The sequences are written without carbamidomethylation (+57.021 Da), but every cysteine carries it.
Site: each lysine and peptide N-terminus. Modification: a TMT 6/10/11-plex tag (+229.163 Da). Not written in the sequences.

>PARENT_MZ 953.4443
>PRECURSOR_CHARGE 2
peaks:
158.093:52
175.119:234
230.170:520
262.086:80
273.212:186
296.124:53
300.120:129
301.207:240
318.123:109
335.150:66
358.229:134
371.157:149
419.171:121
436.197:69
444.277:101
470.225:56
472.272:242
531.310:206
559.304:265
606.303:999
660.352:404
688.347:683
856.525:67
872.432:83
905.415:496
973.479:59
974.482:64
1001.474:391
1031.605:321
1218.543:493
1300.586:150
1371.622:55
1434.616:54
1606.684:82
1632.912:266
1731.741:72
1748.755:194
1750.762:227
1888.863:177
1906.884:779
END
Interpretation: AGNSEPSEPSDAVTCR [99%]
Modifications: only the fixed ones | Calculated mass: 1904.8737 Da | Precursor mass error: +0.2 ppm | Order taken from the database: P6-S7, P9-D11
Labelled peaks:
  158.093 y1-NH3
  175.119 y1
  230.170 whole tag
  262.086 int. TC
  273.212 a1
  300.120 int. PSD
  301.207 b1
  318.123 y2-NH3
  335.150 y2
  358.229 b2
  371.157 int. PSDA
  419.171 y3-NH3
  436.197 y3
  444.277 a3
  470.225 int. PSDAV
  472.272 b3
  531.310 a4
  559.304 b4
  606.303 y5
  660.352 a5
  688.347 b5
  872.432 b7
  905.415 y8
  973.479 a8
  974.482 a8 13C
  1001.474 b8
  1218.543 y11
  1300.586 b11
  1371.622 b12
  1434.616 y13

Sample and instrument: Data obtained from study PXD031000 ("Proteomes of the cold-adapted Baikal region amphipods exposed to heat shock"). Recorded for this sample: organism: Eulimnogammarus cyaneus; material: whole body; mixed conditions: heat shock (24.6 °C, 24 h), control 6 °C before and after exposition, pooled reference. The digestion used trypsin. Data were collected on Q Exactive. Charge deconvolution was applied to those fragments whose charge was readable.